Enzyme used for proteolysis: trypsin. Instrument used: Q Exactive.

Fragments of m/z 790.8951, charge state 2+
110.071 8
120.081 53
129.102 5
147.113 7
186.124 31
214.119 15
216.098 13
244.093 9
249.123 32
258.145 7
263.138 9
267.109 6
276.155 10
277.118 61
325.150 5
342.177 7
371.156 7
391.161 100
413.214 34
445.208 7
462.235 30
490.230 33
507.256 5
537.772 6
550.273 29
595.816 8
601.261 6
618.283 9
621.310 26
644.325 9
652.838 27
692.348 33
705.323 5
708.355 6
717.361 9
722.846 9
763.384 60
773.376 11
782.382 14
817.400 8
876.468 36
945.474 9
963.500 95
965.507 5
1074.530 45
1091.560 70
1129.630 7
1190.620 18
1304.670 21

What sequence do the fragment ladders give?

In neutral form, the 2+ precursor at m/z 790.8951 has a mass of 1579.776 Da.

y ions: C-terminus first, starting mass water plus a proton (19.018):
y1 147.113: +128.095 = K
y2 276.155: +129.042 = E
y3 413.214: +137.059 = H
y4 550.273: +137.059 = H
y5 621.310: +71.037 = A
y6 692.348: +71.038 = A
y7 763.384: +71.036 = A
y8 876.468: +113.084 = L/I
y9 963.500: +87.032 = S
y10 1091.560: +128.060 = Q
y11 1190.620: +99.060 = V
y12 1304.670: +114.050 = N
Mass difference, last y ion to MH+: 276.11 = a gap that fits E + F (order open)

b ions, from the N-terminus, starting at a proton (1.007):
b2 277.118: +276.111 = a gap that fits E + F (order open)
b3 391.161: +114.043 = N
b4 490.230: +99.069 = V
b5 618.283: +128.053 = Q
b6 705.323: +87.040 = S

Reading, N- to C-terminus: [gap 276.111]NVQSLAAAHHEK (unresolved stretches are given as masses). Read L as L or I.

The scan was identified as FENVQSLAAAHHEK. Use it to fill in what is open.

276.111: FE, 276.111 by calculation
The peptide's calculated mass is 1579.774 Da.

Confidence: secure, 99%
Peak identities: 391.161 [b3]; 963.500 [y9]; 1091.560 [y10]; 277.118 [b2]; 763.384 [y7]; 120.081 [imm F]; 1074.530 [y10-NH3]; 876.468 [y8]; 413.214 [y3]; 490.230 [b4]; 692.348 [y6]; 249.123 [a2]; 186.124 [internal NV-CO]; 462.235 [a4]; 550.273 [y4]; 652.838 [y12++]; 621.310 [y5]; 1304.670 [y12]; 1190.620 [y11]; 214.119 [internal NV]; 782.382 [prec-NH3++]; 216.098 [internal QS]; 276.155 [y2]; 244.093 [internal EN]; 618.283 [b5]; 717.361 [y13++]; 110.071 [imm H]; 595.816 [y11++]; 147.113 [y1]; 258.145 [y2-H2O]; 342.177 [internal NVQ]; 267.109 [internal HE]; 537.772 [y10-NH3++]; 601.261 [b5-NH3]; 708.355 [y13-H2O++]; 129.102 [y1-H2O]; 705.323 [b6]